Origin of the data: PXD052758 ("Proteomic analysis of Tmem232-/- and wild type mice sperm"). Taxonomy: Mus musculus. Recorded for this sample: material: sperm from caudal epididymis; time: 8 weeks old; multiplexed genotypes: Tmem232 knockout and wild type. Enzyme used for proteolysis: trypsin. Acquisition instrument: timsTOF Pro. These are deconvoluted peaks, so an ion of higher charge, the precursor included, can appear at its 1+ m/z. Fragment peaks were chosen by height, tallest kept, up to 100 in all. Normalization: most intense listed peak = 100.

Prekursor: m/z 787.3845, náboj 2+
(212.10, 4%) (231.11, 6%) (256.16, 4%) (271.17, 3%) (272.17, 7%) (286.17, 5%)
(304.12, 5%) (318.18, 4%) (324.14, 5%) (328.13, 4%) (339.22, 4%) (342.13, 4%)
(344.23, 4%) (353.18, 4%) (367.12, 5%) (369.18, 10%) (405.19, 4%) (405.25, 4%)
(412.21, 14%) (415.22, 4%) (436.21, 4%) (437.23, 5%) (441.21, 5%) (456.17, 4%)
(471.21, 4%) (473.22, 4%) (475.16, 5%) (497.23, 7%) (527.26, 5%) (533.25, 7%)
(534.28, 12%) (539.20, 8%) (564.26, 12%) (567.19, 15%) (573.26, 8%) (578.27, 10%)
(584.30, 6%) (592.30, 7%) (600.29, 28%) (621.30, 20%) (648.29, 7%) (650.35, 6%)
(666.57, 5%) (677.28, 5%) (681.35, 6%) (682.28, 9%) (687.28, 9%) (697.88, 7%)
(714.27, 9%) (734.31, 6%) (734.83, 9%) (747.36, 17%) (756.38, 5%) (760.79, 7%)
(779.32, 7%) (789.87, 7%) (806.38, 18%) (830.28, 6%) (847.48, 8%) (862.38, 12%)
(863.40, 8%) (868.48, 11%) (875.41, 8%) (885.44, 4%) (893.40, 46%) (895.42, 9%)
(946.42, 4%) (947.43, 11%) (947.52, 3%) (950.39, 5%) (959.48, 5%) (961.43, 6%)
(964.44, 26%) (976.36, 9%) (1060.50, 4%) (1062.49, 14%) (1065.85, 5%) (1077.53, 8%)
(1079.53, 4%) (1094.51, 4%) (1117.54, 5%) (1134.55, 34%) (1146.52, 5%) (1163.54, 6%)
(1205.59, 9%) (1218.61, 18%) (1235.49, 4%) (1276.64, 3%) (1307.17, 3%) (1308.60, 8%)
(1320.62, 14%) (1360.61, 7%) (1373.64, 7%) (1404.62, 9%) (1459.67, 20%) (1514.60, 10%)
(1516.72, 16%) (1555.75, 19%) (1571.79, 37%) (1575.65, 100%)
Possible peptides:
1. GPVDAGLASGQSWNSK, almost certain
Modified residues: none | Chemical formula: C67H104N20O24 | Precursor error: +0.8 ppm | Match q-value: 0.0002 | Source protein: IQ domain-containing protein N (Iqcn, A0A1D5RMD1) | Residues: 1117-1132 | Organism: Mus musculus | Measured neutral mass: 1572.754 Da
Peak assignments: b4 = 369.18, b6 = 497.23, b7-H2O = 592.30, y5 = 621.30, b8 = 681.35, y7 = 806.38, y8-H2O = 875.41, y8 = 893.40, y9-H2O = 946.42, y9-NH3 = 947.43, y9 = 964.44, y10-NH3 = 1060.50, y10 = 1077.53, y11-NH3 = 1117.54, y11 = 1134.55, y12 = 1205.59, y13 = 1320.62, y15 = 1516.72